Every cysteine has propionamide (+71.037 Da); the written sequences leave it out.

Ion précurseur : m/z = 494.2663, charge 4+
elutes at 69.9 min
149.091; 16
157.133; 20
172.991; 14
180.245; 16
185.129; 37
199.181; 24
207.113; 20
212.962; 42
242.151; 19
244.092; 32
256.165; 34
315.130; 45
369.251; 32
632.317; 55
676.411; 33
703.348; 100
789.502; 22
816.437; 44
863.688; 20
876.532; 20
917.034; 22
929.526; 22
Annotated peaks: 632.317: y6; 703.348: y7 +A; 816.437: y8 +I; 929.526: y9 +L; 185.129: b2 +IA; 256.165: b3 +A; 369.251: b4 +L; 157.133: a2; 242.151: internal LQ; 244.092: internal DQ; 315.130: internal ADQ
Likeliest peptide: IAALQSFADQLIAGGHYAK (strong)
Mods: none | Calculated monoisotopic mass: 1973.0371 Da | Precursor mass error: -0.5 ppm | Matched intensity: 64% | Bonds covered: 7 of 18 | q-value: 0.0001 | Species: Bos taurus | Precursor neutral mass: 1973.036 Da

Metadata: The sample was prepared from Bos taurus. The protease used was trypsin. Acquisition was done on Q Exactive HF.